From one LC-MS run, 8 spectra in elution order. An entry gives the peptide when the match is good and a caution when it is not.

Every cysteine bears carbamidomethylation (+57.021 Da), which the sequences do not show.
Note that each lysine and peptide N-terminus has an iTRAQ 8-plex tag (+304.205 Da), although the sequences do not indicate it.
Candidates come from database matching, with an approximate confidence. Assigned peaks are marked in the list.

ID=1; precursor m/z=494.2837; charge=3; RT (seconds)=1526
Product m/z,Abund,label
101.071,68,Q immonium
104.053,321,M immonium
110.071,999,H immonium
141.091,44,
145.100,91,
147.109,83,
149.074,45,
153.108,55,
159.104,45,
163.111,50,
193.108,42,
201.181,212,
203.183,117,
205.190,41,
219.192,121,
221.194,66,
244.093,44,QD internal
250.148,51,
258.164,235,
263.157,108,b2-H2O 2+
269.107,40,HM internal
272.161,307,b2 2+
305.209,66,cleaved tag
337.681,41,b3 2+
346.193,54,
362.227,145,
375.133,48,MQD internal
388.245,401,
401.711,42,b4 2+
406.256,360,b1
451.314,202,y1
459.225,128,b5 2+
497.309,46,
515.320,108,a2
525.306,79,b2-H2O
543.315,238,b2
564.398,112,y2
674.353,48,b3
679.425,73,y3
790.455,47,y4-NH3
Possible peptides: {"THMQDLK": "99%"}
Mass error: -2.5 ppm
Share of listed intensity explained: 64%
Neutral mass: 1479.829 Da

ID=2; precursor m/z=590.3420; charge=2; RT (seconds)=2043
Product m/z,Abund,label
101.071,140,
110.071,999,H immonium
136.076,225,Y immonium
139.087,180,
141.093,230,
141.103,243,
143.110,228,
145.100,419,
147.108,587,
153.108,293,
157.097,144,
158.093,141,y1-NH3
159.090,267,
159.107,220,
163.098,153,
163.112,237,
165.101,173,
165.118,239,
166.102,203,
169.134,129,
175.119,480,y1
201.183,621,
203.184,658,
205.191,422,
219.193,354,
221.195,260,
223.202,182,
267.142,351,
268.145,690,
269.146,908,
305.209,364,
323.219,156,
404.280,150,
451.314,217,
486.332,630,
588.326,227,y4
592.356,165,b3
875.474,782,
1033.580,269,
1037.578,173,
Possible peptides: {"SLSHLYR": "30%", "STVWQVR": "30%", "another sequence or form": "40%"}
Neutral mass: 1178.669 Da

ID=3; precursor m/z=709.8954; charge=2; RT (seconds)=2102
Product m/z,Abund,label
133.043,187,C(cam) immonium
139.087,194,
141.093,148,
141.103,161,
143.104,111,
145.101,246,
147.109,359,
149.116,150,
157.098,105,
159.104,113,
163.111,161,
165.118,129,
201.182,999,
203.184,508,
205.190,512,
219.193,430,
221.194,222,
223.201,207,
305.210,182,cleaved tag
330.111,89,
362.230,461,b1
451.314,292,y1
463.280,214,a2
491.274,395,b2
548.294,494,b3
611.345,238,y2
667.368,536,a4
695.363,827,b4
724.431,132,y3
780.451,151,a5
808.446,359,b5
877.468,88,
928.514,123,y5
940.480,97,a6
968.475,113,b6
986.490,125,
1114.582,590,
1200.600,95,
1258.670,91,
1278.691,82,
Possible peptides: {"GEGFLCK": "99%"}
Mass error: -6.1 ppm
Share of listed intensity explained: 45%
Neutral mass: 1417.776 Da

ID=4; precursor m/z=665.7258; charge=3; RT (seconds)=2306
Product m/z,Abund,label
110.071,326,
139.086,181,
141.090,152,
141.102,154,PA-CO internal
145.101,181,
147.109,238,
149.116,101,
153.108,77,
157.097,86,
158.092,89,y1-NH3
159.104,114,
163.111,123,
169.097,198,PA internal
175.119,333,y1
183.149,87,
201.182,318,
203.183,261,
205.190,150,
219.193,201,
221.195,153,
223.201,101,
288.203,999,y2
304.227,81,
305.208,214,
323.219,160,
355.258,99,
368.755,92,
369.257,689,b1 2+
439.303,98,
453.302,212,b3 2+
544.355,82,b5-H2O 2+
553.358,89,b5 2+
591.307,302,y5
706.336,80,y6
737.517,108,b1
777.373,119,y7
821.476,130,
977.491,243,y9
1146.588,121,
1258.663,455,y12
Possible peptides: {"KPAISLADSTDLR": "99%"}
Mass error: -3.3 ppm
Share of listed intensity explained: 52%
Neutral mass: 1994.156 Da

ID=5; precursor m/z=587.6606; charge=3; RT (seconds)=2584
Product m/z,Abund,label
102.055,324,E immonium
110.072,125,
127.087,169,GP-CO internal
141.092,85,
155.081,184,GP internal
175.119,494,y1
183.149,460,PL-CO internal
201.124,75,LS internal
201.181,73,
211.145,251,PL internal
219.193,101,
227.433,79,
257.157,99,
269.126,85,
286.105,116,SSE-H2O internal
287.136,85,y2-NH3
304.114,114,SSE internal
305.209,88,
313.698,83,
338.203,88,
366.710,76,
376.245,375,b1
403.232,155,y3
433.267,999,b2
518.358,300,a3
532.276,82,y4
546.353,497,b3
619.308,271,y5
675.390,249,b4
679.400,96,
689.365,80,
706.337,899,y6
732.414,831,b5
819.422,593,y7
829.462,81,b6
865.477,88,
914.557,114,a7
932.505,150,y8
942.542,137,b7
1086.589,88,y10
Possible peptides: {"AGIEGPLLSSEVER": "99%"}
Mass error: -1.3 ppm
Share of listed intensity explained: 87%
Neutral mass: 1759.960 Da

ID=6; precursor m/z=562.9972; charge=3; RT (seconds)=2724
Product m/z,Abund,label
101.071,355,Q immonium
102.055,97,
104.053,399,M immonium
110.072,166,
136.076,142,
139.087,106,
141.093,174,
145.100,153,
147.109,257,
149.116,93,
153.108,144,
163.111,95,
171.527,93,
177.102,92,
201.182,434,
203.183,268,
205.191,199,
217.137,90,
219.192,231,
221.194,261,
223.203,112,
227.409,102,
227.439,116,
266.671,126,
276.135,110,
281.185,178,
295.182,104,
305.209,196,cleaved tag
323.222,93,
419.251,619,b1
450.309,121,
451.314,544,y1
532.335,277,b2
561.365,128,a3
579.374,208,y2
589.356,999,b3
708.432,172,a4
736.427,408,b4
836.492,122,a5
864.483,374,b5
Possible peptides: {"NLGFQMLQK": "99%"}
Mass error: -3.0 ppm
Share of listed intensity explained: 54%
From protein: SURP and G-patch domain containing 2 (SUGP2, A0A452DM17)
Taxon: Capra hircus
Neutral mass: 1685.970 Da

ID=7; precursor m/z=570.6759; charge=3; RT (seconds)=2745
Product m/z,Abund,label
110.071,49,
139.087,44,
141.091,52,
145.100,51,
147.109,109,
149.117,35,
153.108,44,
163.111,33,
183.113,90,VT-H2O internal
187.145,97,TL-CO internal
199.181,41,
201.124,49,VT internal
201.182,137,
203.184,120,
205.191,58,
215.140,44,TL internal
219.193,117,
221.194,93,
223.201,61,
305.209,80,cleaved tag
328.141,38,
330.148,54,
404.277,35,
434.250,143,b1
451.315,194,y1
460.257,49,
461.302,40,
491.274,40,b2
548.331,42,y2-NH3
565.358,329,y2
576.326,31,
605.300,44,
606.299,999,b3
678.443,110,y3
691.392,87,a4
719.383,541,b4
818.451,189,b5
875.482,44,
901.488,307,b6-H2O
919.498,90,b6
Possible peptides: {"EGDIVTLINK": "99%"}
Mass error: -7.4 ppm
Share of listed intensity explained: 71%
From protein: SH3 domain-containing protein (A0A452DP22)
Taxon: Capra hircus
Neutral mass: 1709.006 Da

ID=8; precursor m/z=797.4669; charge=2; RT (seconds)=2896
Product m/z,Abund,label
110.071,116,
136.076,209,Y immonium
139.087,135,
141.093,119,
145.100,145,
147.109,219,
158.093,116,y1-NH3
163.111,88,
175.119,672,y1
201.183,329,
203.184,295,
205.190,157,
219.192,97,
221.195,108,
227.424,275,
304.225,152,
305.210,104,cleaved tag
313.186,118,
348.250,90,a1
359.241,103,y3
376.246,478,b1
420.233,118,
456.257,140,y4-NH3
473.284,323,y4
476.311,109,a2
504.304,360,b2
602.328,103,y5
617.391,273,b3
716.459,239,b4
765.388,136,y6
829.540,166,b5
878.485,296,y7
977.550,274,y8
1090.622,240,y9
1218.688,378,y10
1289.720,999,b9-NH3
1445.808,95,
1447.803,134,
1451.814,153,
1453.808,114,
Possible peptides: {"AQLVLYENALR": "99%"}
Mass error: -0.0 ppm
Share of listed intensity explained: 66%
Neutral mass: 1592.919 Da

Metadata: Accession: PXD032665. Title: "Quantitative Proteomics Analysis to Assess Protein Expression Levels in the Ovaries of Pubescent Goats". Organism: Capra hircus. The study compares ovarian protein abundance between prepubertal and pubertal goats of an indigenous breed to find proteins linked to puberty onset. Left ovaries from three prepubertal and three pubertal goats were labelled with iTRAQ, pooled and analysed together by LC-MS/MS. Recorded for this sample: strain: Anhui white goat; material: ovary; itraq mix: prepubertal and pubertal ovaries. Digested with trypsin. Instrument: Q Exactive HF.